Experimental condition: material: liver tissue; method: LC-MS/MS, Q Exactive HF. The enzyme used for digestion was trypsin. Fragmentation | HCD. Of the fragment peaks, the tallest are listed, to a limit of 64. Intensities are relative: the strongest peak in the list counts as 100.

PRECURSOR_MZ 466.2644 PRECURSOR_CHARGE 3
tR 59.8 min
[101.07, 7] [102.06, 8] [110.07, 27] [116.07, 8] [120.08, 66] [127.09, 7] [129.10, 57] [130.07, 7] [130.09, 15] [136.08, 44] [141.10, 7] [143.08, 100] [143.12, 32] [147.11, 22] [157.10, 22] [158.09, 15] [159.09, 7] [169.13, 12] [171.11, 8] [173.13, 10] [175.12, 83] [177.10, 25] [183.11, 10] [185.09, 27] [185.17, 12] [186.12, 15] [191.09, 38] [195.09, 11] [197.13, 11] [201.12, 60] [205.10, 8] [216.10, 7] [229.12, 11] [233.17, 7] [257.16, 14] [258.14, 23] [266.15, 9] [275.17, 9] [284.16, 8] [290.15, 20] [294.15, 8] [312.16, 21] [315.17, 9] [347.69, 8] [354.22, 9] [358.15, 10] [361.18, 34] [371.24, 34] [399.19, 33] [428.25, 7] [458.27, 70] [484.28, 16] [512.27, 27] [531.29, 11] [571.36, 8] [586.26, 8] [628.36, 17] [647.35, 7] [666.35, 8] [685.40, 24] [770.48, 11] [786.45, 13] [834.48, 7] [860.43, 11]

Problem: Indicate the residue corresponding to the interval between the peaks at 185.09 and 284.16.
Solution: Observed difference: 99.07. Matching residue: valine (V). Residue mass: 99.07.

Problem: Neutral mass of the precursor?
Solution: 1395.771 Da, i.e. (m/z − 1.00728) × 3.

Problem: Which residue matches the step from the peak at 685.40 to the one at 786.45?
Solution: With a residue mass of 101.05, threonine (T) matches the gap of 101.05.

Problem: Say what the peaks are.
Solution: y1 = 175.12 | y3 = 371.24 | y3²⁺ = 186.12 | y4 = 458.27 | y5 = 571.36 | y7 = 685.40 | y8 = 786.45 | b2 = 185.09 | b3 = 284.16 | b4 = 399.19 | b5 = 512.27 | y1-NH3 = 158.09 | y2-NH3 = 257.16 | y3-NH3 = 354.22 | b3-H2O = 266.15 | a2 = 157.10 | a5 = 484.28 | int(TGG) = 216.10 | int(VTG) = 258.14 | int(PVD) = 312.16 | int(VTGG) = 315.17

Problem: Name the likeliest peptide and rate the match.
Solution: SPVDIVTGGISPVR, 0.99